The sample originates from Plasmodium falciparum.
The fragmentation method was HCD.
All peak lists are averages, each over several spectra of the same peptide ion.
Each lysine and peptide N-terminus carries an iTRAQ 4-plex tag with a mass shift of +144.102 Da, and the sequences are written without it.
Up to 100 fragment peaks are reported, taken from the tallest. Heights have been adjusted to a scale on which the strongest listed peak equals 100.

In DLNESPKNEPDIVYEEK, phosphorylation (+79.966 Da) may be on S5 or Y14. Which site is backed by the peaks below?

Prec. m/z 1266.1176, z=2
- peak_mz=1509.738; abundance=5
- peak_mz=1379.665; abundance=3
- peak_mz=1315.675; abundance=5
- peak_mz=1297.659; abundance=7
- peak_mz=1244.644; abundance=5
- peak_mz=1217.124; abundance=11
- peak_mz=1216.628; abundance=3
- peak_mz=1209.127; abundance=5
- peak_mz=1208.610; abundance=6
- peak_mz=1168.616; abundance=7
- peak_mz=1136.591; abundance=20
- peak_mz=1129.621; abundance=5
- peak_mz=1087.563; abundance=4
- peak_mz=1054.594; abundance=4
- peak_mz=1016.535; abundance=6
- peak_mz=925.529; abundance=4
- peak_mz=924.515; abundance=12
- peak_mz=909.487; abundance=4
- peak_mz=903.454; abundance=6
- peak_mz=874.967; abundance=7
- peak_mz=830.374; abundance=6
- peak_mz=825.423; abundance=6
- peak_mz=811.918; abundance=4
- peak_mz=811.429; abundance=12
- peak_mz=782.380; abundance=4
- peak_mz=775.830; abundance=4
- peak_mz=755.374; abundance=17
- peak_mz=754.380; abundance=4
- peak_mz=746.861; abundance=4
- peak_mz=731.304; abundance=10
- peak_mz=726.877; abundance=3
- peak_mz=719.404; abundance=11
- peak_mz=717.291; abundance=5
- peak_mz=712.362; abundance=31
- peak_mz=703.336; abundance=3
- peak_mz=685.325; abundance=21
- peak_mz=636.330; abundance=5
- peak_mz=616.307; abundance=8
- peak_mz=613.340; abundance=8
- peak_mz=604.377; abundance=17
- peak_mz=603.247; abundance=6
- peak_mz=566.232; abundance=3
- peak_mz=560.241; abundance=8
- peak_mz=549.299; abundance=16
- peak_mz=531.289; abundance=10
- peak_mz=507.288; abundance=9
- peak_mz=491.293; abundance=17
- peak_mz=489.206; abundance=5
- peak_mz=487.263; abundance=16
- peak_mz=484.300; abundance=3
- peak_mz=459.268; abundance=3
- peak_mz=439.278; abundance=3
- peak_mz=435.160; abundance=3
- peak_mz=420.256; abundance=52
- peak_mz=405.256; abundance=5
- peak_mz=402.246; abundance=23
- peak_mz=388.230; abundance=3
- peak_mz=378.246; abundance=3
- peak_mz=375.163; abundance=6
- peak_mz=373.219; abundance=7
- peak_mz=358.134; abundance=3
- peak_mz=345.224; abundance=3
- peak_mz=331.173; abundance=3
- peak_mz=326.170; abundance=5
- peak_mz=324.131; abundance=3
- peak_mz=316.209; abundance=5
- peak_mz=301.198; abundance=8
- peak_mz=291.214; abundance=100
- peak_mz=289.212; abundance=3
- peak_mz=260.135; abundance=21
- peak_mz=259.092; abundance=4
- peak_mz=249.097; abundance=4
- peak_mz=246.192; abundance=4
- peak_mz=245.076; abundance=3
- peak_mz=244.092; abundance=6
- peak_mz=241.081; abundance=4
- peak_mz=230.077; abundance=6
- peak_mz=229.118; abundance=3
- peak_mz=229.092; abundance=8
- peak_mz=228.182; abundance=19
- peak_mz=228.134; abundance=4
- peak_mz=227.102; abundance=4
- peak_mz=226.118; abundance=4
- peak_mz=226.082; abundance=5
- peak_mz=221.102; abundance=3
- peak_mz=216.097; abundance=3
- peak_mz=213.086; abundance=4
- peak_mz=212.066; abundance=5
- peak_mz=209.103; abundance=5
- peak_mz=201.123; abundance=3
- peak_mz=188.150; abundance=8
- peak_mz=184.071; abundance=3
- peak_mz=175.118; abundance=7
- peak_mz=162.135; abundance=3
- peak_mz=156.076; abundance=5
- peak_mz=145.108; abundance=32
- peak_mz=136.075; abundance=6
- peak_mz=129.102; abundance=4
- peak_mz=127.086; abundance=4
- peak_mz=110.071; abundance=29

With the modification on S5 there is a fit to y4 at 712.362, y5 at 811.429 and y6 at 924.515; with it on Y14 there is not. Site assignment: S5 (DLNES[Phospho]PKNEPDIVYEEK).

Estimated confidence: 99%
Fragment matches: 291.21 -> y1, 420.26 -> y2, 549.30 -> y3, 712.36 -> y4, 811.43 -> y5, 924.52 -> y6, 1136.59 -> y8, 874.97 -> y12++, 260.14 -> b1, 373.22 -> b2, 487.26 -> b3, 616.31 -> b4, 402.25 -> y2-H2O, 531.29 -> y3-H2O, 1087.56 -> y16-H3PO4++, 685.33 -> b5-H3PO4, 782.38 -> b6-H3PO4, 1168.62 -> b8-H3PO4, 1297.66 -> b9-H3PO4, 1509.74 -> b11-H3PO4, 755.37 -> b11-H3PO4++, 811.92 -> b12-H3PO4++, 345.22 -> a2, 459.27 -> a3, 1217.12 -> parent-H3PO4++, 201.12 -> DI-CO internal, 213.09 -> PD internal, 216.10 -> NE-CO internal, 226.08 -> NE-H2O internal, 227.10 -> EP internal, 228.13 -> LN internal, 229.12 -> DI internal, 241.08 -> EE-H2O internal, 244.09 -> NE internal, 259.09 -> EE internal, 326.17 -> PDI internal, 484.30 -> PKN internal, 613.34 -> PKNE internal, 825.42 -> PKNEPD internal, 136.08 -> imm. Y, 145.11 -> intact tag, 925.53 -> y6 isotope